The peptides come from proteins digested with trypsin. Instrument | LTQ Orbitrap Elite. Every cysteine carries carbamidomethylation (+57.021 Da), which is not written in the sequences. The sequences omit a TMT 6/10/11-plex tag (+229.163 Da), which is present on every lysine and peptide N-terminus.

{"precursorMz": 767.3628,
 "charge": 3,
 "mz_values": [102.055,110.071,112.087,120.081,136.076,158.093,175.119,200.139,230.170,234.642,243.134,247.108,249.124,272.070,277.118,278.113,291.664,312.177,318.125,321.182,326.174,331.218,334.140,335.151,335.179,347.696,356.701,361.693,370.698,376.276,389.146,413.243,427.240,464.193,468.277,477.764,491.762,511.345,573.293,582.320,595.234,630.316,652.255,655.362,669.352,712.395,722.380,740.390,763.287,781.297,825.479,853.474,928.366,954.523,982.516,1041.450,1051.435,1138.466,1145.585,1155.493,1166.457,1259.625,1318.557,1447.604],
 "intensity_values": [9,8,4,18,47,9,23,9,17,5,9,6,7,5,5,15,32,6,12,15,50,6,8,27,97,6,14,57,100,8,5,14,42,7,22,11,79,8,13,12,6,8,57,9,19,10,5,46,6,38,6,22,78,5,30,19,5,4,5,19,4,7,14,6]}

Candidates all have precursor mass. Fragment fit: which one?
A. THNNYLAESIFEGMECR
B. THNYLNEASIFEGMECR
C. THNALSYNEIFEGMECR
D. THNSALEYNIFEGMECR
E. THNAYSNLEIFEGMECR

D

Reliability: 99%
Fragment annotation:
175.119,y1
335.151,y2
464.193,y3
595.234,y4
652.255,y5
781.297,y6
928.366,y7
1041.450,y8
1155.493,y9
1318.557,y10
1447.604,y11
331.218,b1
468.277,b2
234.642,b2++
582.320,b3
291.664,b3++
669.352,b4
335.179,b4++
740.390,b5
370.698,b5++
853.474,b6
427.240,b6++
982.516,b7
491.762,b7++
1145.585,b8
573.293,b8++
1259.625,b9
630.316,b9++
158.093,y1-NH3
318.125,y2-NH3
763.287,y6-H2O
1138.466,y9-NH3
326.174,b4-H2O++
722.380,b5-H2O
361.693,b5-H2O++
712.395,a5
825.479,a6
954.523,a7
243.134,internal-LE
249.124,internal-FE-CO
277.118,internal-FE
278.113,internal-YN
334.140,internal-FEG
102.055,immonium E
110.071,immonium H
112.087,immonium R-NH3
120.081,immonium F
136.076,immonium Y
230.170,cleaved tag